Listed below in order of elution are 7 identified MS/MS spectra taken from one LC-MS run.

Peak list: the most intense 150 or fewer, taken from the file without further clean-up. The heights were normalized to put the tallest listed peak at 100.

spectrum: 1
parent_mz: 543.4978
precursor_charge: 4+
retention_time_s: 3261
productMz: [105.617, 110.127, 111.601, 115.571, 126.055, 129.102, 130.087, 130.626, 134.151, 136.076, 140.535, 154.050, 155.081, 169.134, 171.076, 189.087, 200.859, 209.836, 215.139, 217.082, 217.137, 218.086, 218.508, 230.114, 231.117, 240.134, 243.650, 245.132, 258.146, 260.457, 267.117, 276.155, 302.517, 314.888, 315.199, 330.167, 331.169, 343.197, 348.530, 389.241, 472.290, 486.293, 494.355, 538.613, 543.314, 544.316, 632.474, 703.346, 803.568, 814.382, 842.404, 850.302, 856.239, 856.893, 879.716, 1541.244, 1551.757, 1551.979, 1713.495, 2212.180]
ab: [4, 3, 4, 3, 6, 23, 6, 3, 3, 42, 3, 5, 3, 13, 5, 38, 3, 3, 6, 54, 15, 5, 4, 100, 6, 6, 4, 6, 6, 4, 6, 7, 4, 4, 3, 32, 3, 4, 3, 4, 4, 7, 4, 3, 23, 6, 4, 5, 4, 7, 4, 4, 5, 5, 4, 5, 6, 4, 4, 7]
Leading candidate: SEIMYTDEKQDQC[Carbamidomethyl]GPLEK
P(correct): 90%
PTMs: carbamidomethylation on C13
Formula: C90H143N23O35S2
Precursor error: +2.9 ppm
Intensity explained: 47%
Backbone bonds with an ion: 6 of 17
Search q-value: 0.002
Fragment annotation:
129.102 y1-18
130.087 y1-17
136.076 Imm-Y
155.081 internal-GP
189.087 a2
217.082 b2
217.137 internal-IM-28
218.086 b2 iso1
243.650 y4^2
245.132 internal-IM
258.146 y2-18
276.155 y2
330.167 b3
331.169 b3 iso1
389.241 y3
486.293 y4
703.346 y6
814.382 y7-17

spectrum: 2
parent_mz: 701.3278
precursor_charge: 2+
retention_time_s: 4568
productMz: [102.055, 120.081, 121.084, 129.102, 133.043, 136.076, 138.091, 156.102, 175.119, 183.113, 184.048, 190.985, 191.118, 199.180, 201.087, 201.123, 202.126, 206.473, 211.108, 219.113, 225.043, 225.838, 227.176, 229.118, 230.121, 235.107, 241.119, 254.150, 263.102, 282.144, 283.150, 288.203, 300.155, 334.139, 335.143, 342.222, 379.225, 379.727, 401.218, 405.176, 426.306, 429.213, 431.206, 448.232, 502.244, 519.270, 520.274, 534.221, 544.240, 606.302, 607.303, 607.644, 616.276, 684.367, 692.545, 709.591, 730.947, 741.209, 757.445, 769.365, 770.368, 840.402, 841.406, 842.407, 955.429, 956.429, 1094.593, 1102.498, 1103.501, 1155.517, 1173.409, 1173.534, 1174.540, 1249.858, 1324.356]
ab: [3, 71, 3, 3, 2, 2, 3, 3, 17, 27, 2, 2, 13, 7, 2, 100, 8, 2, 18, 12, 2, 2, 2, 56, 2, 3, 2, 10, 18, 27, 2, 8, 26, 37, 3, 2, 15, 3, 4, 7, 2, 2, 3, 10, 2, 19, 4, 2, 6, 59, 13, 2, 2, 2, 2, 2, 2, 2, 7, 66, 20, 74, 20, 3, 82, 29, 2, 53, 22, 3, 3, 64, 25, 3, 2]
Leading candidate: EVAFDAYSAC[Carbamidomethyl]LR
P(correct): 99%
PTMs: carbamidomethylation on C10
Formula: C61H92N16O20S
Precursor error: +1.1 ppm
Intensity explained: 89%
Backbone bonds with an ion: 10 of 11
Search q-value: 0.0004
Fragment annotation:
102.055 a1
120.081 Imm-F
121.084 Imm-F iso1
133.043 Imm-C(cam)
136.076 Imm-Y
175.119 y1
191.118 internal-AF-28
201.123 a2
202.126 a2 iso1
211.108 b2-18
219.113 internal-AF
229.118 b2
230.121 b2 iso1
235.107 internal-AY
263.102 internal-FD
282.144 b3-18
283.150 b3-18 iso1
288.203 y2
300.155 b3
334.139 internal-AFD
335.143 internal-AFD iso1
405.176 internal-AFDA
429.213 b4-18
431.206 y3-17
448.232 y3
502.244 y4-17
519.270 y4
520.274 y4 iso1
544.240 b5-18
606.302 y5
607.303 y5 iso1
769.365 y6
770.368 y6 iso1
840.402 y7
841.406 y7 iso1
842.407 y7 iso2
955.429 y8
956.429 y8 iso1
1102.498 y9
1103.501 y9 iso1
1155.517 y10-18
1173.534 y10
1174.540 y10 iso1

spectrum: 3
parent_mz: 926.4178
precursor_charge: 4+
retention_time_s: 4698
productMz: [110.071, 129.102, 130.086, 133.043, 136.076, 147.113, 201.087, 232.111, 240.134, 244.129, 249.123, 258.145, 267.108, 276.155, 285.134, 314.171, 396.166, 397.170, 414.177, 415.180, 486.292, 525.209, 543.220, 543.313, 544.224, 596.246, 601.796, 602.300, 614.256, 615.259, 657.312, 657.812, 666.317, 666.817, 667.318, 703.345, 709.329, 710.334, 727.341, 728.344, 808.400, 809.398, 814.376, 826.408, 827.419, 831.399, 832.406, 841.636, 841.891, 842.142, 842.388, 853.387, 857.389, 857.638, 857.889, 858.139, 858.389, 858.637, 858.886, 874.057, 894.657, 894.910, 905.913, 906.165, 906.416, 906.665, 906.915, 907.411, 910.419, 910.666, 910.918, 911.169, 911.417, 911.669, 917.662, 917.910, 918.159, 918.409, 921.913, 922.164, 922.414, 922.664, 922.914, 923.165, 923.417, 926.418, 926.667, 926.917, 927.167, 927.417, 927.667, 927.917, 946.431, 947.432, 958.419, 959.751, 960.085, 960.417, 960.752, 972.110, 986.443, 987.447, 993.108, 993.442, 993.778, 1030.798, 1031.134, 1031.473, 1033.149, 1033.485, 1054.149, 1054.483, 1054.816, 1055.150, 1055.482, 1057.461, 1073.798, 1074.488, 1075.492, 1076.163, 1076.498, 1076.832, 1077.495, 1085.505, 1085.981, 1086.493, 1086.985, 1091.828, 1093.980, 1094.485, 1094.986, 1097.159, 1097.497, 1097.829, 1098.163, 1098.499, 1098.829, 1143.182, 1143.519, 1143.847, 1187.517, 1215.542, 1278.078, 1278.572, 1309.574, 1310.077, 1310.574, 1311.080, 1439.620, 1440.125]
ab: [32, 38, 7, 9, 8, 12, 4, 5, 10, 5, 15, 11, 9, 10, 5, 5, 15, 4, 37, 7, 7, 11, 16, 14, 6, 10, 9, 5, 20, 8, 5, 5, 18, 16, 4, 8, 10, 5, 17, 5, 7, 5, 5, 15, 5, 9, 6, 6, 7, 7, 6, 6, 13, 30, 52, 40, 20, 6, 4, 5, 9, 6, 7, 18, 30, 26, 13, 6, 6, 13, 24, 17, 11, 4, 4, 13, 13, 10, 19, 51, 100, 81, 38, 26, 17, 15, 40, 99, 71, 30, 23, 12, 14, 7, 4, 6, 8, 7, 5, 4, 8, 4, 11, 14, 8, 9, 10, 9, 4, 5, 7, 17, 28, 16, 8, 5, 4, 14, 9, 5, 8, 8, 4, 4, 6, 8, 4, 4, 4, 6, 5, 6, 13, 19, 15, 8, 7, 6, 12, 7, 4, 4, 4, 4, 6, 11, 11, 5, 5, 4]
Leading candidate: EFHEAIVC[Carbamidomethyl]VGMDKSEIM[Oxidation]YTDEKQDQC[Carbamidomethyl]GPLEK
P(correct): 90%
Also possible: EFHEAIVC[Carbamidomethyl]VGM[Oxidation]DKSEIMYTDEKQDQC[Carbamidomethyl]GPLEK - 5%
The fragments leave the site open.
PTMs: carbamidomethylation on C8, oxidation on M17 and carbamidomethylation on C26
Formula: C156H244N40O56S4
Precursor error: +1.7 ppm
Intensity explained: 74%
Backbone bonds with an ion: 20 of 30
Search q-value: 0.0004
Fragment annotation (first sequence):
110.071 Imm-H
129.102 y1-18
130.086 y1-17
133.043 Imm-C(cam)
136.076 Imm-Y
147.113 y1
201.087 internal-EA
244.129 internal-DK
249.123 a2
258.145 y2-18
267.108 internal-HE
276.155 y2
285.134 internal-FH
314.171 internal-EAI
396.166 b3-18
397.170 b3-18 iso1
414.177 b3
415.180 b3 iso1
486.292 y4
525.209 b4-18
543.220 b4
543.313 y5
544.224 b4 iso1
596.246 b5-18
601.796 y10^2
602.300 y10^2 iso1
614.256 b5
615.259 b5 iso1
657.312 y11-18^2
657.812 y11-18^2 iso1
666.317 y11^2
666.817 y11^2 iso1
667.318 y11^2 iso2
703.345 y6
709.329 b6-18
710.334 b6-18 iso1
727.341 b6
728.344 b6 iso1
808.400 b7-18
809.398 b7-18 iso1
814.376 y7-17
826.408 b7
827.419 b7 iso1
831.399 y7
832.406 y7 iso1
857.389 y29^4
857.638 y29^4 iso1
857.889 b15-18^2
858.389 b15-18^2 iso1
858.886 b15-18^2 iso2
906.416 y23^3
910.419 p-64^4
910.666 p-64^4 iso1
910.918 p-64^4 iso2
911.169 p-64^4 iso3
921.913 p-18^4
922.164 p-17^4
922.414 p-17^4 iso1
922.664 p-17^4 iso2
922.914 p-17^4 iso3
926.418 p^4
926.667 p^4 iso1
926.917 p^4 iso2
927.167 p^4 iso3
946.431 y8
947.432 y8 iso1
959.751 y24^3
960.085 y24^3 iso1
960.417 y24^3 iso2
960.752 y24^3 iso3
986.443 b8
987.447 b8 iso1
1054.149 y27^3
1054.483 y27^3 iso1
1054.816 y27^3 iso2
1055.150 y27^3 iso3
1057.461 y9-17
1074.488 y9
1075.492 y9 iso1
1076.498 y9 iso2
1077.495 y9 iso3
1085.505 b9
1093.980 y18^2
1094.485 y18^2 iso1
1094.986 y18^2 iso2
1097.159 y28^3
1097.497 y28^3 iso1
1097.829 y28^3 iso2
1098.163 y28^3 iso3
1215.542 y20^2
1309.574 y22^2
1310.077 y22^2 iso1
1310.574 y22^2 iso2
1311.080 y22^2 iso3

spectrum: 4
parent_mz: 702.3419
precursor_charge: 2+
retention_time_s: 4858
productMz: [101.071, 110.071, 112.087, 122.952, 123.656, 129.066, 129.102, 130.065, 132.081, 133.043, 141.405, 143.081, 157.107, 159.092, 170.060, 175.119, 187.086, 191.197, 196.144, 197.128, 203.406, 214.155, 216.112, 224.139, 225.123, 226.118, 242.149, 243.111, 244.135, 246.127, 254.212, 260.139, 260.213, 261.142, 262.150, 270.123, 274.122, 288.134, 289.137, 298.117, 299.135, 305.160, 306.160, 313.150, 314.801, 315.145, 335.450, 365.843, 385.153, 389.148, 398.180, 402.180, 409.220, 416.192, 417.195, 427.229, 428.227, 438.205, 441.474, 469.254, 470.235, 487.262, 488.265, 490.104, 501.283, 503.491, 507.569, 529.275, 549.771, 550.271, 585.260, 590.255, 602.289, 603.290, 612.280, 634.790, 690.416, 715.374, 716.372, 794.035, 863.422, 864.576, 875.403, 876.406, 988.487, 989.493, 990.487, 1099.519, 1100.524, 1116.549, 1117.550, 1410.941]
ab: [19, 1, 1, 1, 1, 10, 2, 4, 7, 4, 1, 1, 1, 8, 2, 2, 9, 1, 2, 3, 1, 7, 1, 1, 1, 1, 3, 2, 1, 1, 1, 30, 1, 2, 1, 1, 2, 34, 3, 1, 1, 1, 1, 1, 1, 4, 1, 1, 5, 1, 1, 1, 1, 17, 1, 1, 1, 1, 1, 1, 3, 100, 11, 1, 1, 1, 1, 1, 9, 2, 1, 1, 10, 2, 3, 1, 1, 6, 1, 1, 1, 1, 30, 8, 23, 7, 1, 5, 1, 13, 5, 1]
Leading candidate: TWQIC[Carbamidomethyl]IDPGASR
P(correct): 99%
PTMs: carbamidomethylation on C5
Formula: C60H94N18O19S
Precursor error: +2.1 ppm
Intensity explained: 87%
Backbone bonds with an ion: 8 of 11
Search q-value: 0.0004
Fragment annotation:
101.071 Imm-Q
112.087 Imm-R-17
129.066 internal-GA
133.043 Imm-C(cam)
157.107 y1-18
159.092 Imm-W
175.119 y1
214.155 internal-QI-28
226.118 internal-PGA
242.149 internal-QI
246.127 internal-IC[Carbamidomethyl]-28
260.139 a2
261.142 a2 iso1
262.150 y2
270.123 b2-18
274.122 internal-IC[Carbamidomethyl]
288.134 b2
289.137 b2 iso1
313.150 internal-PGAS
315.145 internal-WQ
389.148 internal-C[Carbamidomethyl]ID
398.180 b3-18
402.180 internal-QIC[Carbamidomethyl]
416.192 b3
417.195 b3 iso1
428.227 internal-WQI
438.205 y8^2
469.254 y5-18
470.235 y5-17
487.262 y5
488.265 y5 iso1
501.283 a4
529.275 b4
549.771 y10-18^2
550.271 y10-18^2 iso1
585.260 y6-17
602.289 y6
603.290 y6 iso1
715.374 y7
716.372 y7 iso1
875.403 y8
876.406 y8 iso1
988.487 y9
989.493 y9 iso1
1099.519 y10-17
1100.524 y10-17 iso1
1116.549 y10
1117.550 y10 iso1

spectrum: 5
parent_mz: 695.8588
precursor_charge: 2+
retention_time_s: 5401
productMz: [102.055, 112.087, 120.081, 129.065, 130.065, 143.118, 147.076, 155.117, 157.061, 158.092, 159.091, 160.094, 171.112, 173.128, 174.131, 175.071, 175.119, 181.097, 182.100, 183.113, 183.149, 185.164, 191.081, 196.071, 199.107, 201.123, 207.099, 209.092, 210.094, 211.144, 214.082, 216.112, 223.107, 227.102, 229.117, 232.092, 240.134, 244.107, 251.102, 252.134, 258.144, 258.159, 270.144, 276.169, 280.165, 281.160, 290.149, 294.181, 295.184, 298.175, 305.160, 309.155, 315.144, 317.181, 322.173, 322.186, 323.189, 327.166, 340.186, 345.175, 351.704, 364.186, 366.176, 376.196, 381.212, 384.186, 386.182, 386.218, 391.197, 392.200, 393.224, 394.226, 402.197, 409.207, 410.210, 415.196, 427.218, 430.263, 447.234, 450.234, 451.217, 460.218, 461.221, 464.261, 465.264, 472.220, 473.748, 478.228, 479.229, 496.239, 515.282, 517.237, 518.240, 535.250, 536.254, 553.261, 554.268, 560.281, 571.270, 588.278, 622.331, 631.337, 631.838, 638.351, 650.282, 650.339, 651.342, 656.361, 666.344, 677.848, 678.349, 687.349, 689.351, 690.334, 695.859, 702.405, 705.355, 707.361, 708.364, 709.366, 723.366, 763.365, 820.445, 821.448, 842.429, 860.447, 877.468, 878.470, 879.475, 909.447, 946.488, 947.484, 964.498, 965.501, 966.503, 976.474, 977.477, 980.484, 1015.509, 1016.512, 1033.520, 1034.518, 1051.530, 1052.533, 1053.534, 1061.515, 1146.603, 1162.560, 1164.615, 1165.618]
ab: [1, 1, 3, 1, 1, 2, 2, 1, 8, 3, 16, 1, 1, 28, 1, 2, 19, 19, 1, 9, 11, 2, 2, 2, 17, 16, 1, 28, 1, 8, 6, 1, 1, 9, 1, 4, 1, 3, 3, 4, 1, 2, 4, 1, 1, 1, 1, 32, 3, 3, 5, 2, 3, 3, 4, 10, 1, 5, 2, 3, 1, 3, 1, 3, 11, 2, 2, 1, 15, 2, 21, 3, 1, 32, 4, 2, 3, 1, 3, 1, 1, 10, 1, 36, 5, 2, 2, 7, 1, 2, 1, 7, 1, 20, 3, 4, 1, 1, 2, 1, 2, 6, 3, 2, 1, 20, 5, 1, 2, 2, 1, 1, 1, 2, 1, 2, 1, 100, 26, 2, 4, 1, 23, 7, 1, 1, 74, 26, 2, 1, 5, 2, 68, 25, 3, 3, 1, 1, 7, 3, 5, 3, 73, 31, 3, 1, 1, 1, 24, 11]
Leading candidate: EPLSSGLGWAAFR
P(correct): 99%
PTMs: none
Formula: C64H95N17O18
Precursor error: -0.8 ppm
Intensity explained: 81%
Backbone bonds with an ion: 12 of 12
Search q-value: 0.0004
Fragment annotation:
102.055 a1
112.087 Imm-R-17
120.081 Imm-F
143.118 internal-GL-28
147.076 internal-SS-28
157.061 internal-SS-18
158.092 y1-17
159.091 Imm-W
160.094 Imm-W iso1
171.112 internal-GL
173.128 internal-LS-28
174.131 internal-LS-28 iso1
175.071 internal-SS
175.119 y1
183.113 internal-LS-18
183.149 internal-PL-28
199.107 a2
201.123 internal-LS
209.092 b2-18
210.094 b2-18 iso1
211.144 internal-PL
214.082 internal-SSG-18
216.112 internal-GW-28
227.102 b2
232.092 internal-SSG
240.134 internal-SGL-18
244.107 internal-GW
258.144 internal-SGL
280.165 internal-PLS-18
290.149 internal-AAF
298.175 internal-PLS
305.160 y2-17
315.144 internal-GWA
322.173 b3-18
322.186 y2
323.189 y2 iso1
340.186 b3
345.175 internal-LSSG
376.196 y3-17
386.182 internal-GWAA
393.224 y3
394.226 y3 iso1
409.207 b4-18
410.210 b4-18 iso1
427.218 b4
447.234 y4-17
464.261 y4
465.264 y4 iso1
473.748 y9-18^2
496.239 b5-18
553.261 b6-18
554.268 b6-18 iso1
571.270 b6
622.331 y12-18^2
631.337 y12^2
631.838 y12^2 iso1
650.339 y5
651.342 y5 iso1
666.344 b7-18
687.349 p-17^2
690.334 y6-17
695.859 p^2
707.361 y6
708.364 y6 iso1
709.366 y6 iso2
723.366 b8-18
820.445 y7
821.448 y7 iso1
860.447 y8-17
877.468 y8
878.470 y8 iso1
879.475 y8 iso2
909.447 b9-18
946.488 y9-18
947.484 y9-18 iso1
964.498 y9
965.501 y9 iso1
966.503 y9 iso2
980.484 b10-18
1033.520 y10-18
1034.518 y10-18 iso1
1051.530 y10
1052.533 y10 iso1
1053.534 y10 iso2
1146.603 y11-18
1164.615 y11
1165.618 y11 iso1
Probable co-eluting peptide: DLWVNIDQMEK [z=2] - b2 229.117, b3 415.196, y4 535.250, y5 650.282, y6 763.365, y8 976.474, y9 1162.560

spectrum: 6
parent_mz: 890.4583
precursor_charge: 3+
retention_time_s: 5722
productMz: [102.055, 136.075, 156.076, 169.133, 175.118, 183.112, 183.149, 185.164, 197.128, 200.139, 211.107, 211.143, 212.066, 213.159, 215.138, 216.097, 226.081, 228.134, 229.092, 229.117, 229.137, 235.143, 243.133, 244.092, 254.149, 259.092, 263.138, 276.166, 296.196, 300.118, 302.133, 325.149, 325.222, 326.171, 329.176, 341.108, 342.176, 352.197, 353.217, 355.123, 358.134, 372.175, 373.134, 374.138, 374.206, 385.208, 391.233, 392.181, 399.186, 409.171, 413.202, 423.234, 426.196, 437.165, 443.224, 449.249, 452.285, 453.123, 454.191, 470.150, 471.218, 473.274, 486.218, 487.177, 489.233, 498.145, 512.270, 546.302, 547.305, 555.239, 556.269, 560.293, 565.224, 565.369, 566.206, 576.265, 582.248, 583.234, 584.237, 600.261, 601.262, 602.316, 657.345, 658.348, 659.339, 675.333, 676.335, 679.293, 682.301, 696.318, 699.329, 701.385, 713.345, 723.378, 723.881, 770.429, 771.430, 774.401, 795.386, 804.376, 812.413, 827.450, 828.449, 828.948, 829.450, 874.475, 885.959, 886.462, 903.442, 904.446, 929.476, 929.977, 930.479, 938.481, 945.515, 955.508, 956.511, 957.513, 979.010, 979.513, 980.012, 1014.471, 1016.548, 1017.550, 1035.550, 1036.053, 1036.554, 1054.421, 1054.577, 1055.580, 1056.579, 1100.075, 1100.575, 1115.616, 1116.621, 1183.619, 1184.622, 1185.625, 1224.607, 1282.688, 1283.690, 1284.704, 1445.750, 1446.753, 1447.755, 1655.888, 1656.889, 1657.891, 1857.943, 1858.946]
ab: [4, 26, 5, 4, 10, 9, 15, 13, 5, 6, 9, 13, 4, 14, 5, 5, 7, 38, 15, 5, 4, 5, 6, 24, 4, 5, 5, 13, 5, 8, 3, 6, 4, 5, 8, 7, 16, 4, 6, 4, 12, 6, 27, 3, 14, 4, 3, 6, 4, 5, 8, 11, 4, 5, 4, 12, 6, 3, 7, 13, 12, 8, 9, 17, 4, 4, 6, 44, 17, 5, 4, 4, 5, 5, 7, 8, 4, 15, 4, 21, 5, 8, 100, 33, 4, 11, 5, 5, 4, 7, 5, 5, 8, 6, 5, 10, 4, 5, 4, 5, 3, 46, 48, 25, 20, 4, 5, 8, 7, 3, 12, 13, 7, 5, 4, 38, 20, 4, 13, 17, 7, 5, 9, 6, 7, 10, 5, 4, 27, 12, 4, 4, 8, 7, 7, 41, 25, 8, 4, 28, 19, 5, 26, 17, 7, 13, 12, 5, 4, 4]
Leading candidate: INNEEIVSDPIYVEVQGLPHFTR
P(correct): 99%
PTMs: none
Formula: C120H185N31O38
Precursor error: +1.3 ppm
Intensity explained: 80%
Backbone bonds with an ion: 20 of 22
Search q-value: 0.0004
Fragment annotation:
102.055 Imm-E
136.075 Imm-Y
175.118 y1
183.149 internal-PI-28
185.164 internal-IV-28
200.139 a2
211.107 b2-17
211.143 internal-PI
213.159 internal-IV
215.138 internal-EI-28
216.097 internal-NE-28
226.081 internal-NE-18
228.134 b2
229.092 internal-NN
229.117 internal-VE
229.137 b2 iso1
235.143 internal-YV-28
243.133 internal-EI
244.092 internal-NE
259.092 internal-EE
263.138 internal-YV
276.166 y2
300.118 internal-SDP
302.133 internal-VSD
325.149 b3-17
326.171 internal-DPI
329.176 y5^2
342.176 b3
355.123 internal-NEE-18
358.134 internal-NNE
372.175 internal-EEI
373.134 internal-NEE
374.138 internal-NEE iso1
374.206 internal-PIY
392.181 internal-YVE
399.186 internal-VSDP
413.202 internal-SDPI
423.234 y3
443.224 a4
454.191 b4-17
471.218 b4
473.274 internal-PIYV
486.218 internal-NEEI
487.177 internal-NNEE
489.233 internal-DPIY
560.293 y4
582.248 b5-18
583.234 b5-17
584.237 b5-17 iso1
600.261 b5
601.262 b5 iso1
602.316 internal-PIYVE
657.345 y5
658.348 y5 iso1
696.318 b6-17
701.385 internal-PIYVEV
713.345 b6
723.378 y12^2
723.881 y12^2 iso1
770.429 y6
771.430 y6 iso1
795.386 b7-17
812.413 b7
827.450 y7
828.449 y14^2
828.948 y14^2 iso1
829.450 y14^2 iso2
885.959 y15^2
886.462 y15^2 iso1
929.476 y16^2
929.977 y16^2 iso1
930.479 y16^2 iso2
938.481 y8-17
955.508 y8
956.511 y8 iso1
957.513 y8 iso2
979.010 y17^2
979.513 y17^2 iso1
980.012 y17^2 iso2
1014.471 b9
1035.550 y18^2
1036.053 y18^2 iso1
1036.554 y18^2 iso2
1054.577 y9
1055.580 y9 iso1
1056.579 y9 iso2
1100.075 y19^2
1100.575 y19^2 iso1
1183.619 y10
1184.622 y10 iso1
1185.625 y10 iso2
1224.607 b11
1282.688 y11
1283.690 y11 iso1
1284.704 y11 iso2
1445.750 y12
1446.753 y12 iso1
1447.755 y12 iso2
1655.888 y14
1656.889 y14 iso1
1657.891 y14 iso2
1857.943 y16
1858.946 y16 iso1

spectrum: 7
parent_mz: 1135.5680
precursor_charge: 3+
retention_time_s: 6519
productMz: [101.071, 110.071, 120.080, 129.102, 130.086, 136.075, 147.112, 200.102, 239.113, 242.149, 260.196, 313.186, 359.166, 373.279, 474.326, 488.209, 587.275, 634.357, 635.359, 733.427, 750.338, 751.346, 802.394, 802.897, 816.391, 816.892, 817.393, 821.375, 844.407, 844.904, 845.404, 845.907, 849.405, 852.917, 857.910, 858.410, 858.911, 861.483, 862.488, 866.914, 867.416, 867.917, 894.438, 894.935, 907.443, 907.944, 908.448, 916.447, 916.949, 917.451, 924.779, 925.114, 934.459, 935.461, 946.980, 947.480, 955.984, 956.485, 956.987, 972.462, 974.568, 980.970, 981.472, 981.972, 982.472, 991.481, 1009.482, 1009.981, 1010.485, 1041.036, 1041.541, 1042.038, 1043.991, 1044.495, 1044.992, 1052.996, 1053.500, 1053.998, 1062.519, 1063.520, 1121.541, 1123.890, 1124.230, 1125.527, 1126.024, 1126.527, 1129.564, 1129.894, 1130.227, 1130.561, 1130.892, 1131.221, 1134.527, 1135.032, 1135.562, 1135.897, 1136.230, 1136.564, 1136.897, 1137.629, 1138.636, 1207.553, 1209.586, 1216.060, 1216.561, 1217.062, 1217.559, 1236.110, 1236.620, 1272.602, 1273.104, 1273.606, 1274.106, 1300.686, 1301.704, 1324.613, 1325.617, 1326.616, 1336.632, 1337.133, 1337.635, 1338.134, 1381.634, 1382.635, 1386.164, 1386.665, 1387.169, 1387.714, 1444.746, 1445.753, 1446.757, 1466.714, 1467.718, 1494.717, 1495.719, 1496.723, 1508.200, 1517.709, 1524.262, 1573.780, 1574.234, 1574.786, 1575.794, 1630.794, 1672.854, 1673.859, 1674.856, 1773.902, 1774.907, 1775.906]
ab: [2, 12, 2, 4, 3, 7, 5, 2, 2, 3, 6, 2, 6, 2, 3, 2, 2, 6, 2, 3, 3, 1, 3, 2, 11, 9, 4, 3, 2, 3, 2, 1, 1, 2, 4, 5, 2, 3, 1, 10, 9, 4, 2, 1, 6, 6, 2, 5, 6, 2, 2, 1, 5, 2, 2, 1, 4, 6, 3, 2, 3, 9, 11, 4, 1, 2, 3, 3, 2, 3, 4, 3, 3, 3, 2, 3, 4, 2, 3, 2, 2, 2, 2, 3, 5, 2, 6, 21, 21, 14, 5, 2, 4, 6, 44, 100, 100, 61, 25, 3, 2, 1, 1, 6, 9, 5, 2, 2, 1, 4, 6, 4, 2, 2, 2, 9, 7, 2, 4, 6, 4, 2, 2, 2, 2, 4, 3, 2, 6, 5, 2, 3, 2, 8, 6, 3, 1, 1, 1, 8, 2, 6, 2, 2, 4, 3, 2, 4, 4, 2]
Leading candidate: RSDEVYALGAFDGLHTVEGSYYLQVC[Carbamidomethyl]TLLK
P(correct): 99%
PTMs: carbamidomethylation on C26
Formula: C153H234N38O48S
Precursor error: +1.9 ppm
Intensity explained: 92%
Backbone bonds with an ion: 27 of 29
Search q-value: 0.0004
Fragment annotation:
101.071 Imm-Q
110.071 Imm-H
120.080 Imm-F
129.102 y1-18
130.086 y1-17
136.075 Imm-Y
147.112 y1
239.113 internal-HT
242.149 internal-LQ
260.196 y2
313.186 internal-ALGA
359.166 b3
373.279 y3
474.326 y4
488.209 b4
587.275 b5
634.357 y5
635.359 y5 iso1
733.427 y6
750.338 b6
751.346 b6 iso1
816.391 b15^2
816.892 b15^2 iso1
817.393 b15^2 iso2
821.375 b7
857.910 b16-18^2
858.410 b16-18^2 iso1
858.911 b16-18^2 iso2
861.483 y7
862.488 y7 iso1
866.914 b16^2
867.416 b16^2 iso1
867.917 b16^2 iso2
907.443 b17-18^2
907.944 b17-18^2 iso1
908.448 b17-18^2 iso2
916.447 b17^2
916.949 b17^2 iso1
917.451 b17^2 iso2
934.459 b8
935.461 b8 iso1
946.980 y16-18^2
947.480 y16-18^2 iso1
955.984 y16^2
956.485 y16^2 iso1
956.987 y16^2 iso2
972.462 b18-17^2
974.568 y8
980.970 b18^2
981.472 b18^2 iso1
981.972 b18^2 iso2
982.472 b18^2 iso3
991.481 b9
1009.482 b19^2
1009.981 b19^2 iso1
1010.485 b19^2 iso2
1041.036 y18^2
1041.541 y18^2 iso1
1042.038 y18^2 iso2
1043.991 b20-18^2
1044.495 b20-18^2 iso1
1044.992 b20-18^2 iso2
1052.996 b20^2
1053.500 b20^2 iso1
1053.998 b20^2 iso2
1062.519 b10
1063.520 b10 iso1
1125.527 b21-18^2
1126.024 b21-17^2
1126.527 b21-17^2 iso1
1129.564 p-18^3
1129.894 p-17^3
1130.227 p-17^3 iso1
1130.561 p-17^3 iso2
1130.892 p-17^3 iso3
1135.562 p^3
1135.897 p^3 iso1
1136.230 p^3 iso2
1136.564 p^3 iso3
1137.629 y9
1138.636 y9 iso1
1207.553 b22-17^2
1209.586 b11
1216.060 b22^2
1216.561 b22^2 iso1
1217.062 b22^2 iso2
1217.559 b22^2 iso3
1236.110 y22^2
1236.620 y22^2 iso1
1272.602 b23^2
1273.104 b23^2 iso1
1273.606 b23^2 iso2
1274.106 b23^2 iso3
1300.686 y10
1324.613 b12
1325.617 b12 iso1
1326.616 b12 iso2
1336.632 b24^2
1337.133 b24^2 iso1
1337.635 b24^2 iso2
1338.134 b24^2 iso3
1381.634 b13
1382.635 b13 iso1
1386.164 b25^2
1386.665 b25^2 iso1
1387.169 b25^2 iso2
1387.714 y11
1444.746 y12
1445.753 y12 iso1
1446.757 y12 iso2
1466.714 a14
1467.718 a14 iso1
1494.717 b14
1495.719 b14 iso1
1496.723 b14 iso2
1508.200 b27-17^2
1573.780 y13
1574.786 y13 iso1
1575.794 y13 iso2
1672.854 y14
1673.859 y14 iso1
1674.856 y14 iso2
1773.902 y15
1774.907 y15 iso1
1775.906 y15 iso2

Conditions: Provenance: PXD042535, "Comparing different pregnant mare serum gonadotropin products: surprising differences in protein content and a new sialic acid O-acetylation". The sample was obtained from Equus caballus. Enzyme used for proteolysis: trypsin. MS/MS acquired on Q Exactive.